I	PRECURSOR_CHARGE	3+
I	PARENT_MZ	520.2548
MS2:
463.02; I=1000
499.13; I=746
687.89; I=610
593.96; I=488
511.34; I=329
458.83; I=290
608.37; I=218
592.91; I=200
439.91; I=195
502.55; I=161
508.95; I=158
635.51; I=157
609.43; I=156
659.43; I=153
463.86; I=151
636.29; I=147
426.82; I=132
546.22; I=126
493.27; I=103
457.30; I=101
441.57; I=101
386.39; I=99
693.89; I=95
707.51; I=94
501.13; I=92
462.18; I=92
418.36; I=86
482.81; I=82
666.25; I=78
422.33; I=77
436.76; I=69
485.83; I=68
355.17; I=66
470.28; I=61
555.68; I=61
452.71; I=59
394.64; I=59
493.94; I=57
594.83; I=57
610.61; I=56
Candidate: GDDRFNM[+15.9949]VWFKK (90%)
Modifications: oxidation on M7
Formula: C71H103N19O19S
Mass error: +1.8 ppm
Backbone bonds with an ion: 4 of 11
Peaks accounted for: 422.33 (y3); 426.82 (b7 2+); 463.02 (y10 3+); 608.37 (y4); 693.89 (y10 2+); 707.51 (y5)

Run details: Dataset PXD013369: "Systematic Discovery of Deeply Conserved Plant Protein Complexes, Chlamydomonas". The sample was prepared from Chlamydomonas reinhardtii. The proteins underwent trypsin digestion. Fragment tolerance: 0.5 m/z.